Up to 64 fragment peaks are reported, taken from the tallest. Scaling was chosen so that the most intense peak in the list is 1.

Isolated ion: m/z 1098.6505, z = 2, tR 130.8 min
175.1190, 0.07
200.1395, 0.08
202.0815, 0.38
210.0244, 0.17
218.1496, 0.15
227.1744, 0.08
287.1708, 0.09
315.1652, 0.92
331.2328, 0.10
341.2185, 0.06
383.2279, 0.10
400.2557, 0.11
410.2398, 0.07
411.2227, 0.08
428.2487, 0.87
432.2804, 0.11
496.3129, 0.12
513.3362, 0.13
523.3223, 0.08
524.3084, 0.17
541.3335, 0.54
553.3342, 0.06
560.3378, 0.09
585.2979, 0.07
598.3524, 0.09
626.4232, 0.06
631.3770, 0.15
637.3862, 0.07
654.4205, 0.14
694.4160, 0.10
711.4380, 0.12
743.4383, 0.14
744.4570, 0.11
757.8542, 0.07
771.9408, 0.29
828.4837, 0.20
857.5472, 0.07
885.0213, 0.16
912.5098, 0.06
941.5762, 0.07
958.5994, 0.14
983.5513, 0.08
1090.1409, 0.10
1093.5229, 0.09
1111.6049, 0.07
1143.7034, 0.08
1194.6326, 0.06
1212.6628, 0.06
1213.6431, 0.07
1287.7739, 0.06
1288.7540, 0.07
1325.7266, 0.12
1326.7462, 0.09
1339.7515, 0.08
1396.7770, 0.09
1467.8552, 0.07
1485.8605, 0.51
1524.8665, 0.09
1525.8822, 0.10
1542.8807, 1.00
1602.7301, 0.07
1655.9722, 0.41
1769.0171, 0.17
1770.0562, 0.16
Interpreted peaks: 200.1395 y2-H2O; 202.0815 b2; 218.1496 y2; 227.1744 internal IL; 287.1708 a3; 315.1652 b3; 331.2328 y3; 341.2185 internal NIL; 400.2557 a4; 410.2398 b4-H2O; 411.2227 b4-NH3; 428.2487 b4; 432.2804 y4; 513.3362 a5; 523.3223 b5-H2O; 524.3084 b5-NH3; 541.3335 b5; 560.3378 y5; 626.4232 a6; 631.3770 y6; 637.3862 b6-NH3; 654.4205 b6; 694.4160 b7-NH3; 711.4380 b7; 743.4383 y15++; 744.4570 y7; 771.9408 y16++; 828.4837 y17++; 857.5472 y8; 885.0213 y18++; 941.5762 y19++; 958.5994 y9; 1090.1409 precursor-NH3++; 1143.7034 y11; 1287.7739 y13; 1339.7515 b14; 1467.8552 y15-H2O; 1485.8605 y15; 1524.8665 y16-H2O; 1525.8822 y16-H2O isotope; 1542.8807 y16; 1655.9722 y17
Call: SNILLLGPTGSGKTLLAQTLAK (firm)
PTMs: none
Elemental formula: C98H174N26O30
Monoisotopic mass: 2195.2889 Da
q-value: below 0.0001

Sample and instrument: Species listed for the study: Homo sapiens and Mus musculus. Peptides were produced with trypsin as the protease. Which instrument? Q Exactive.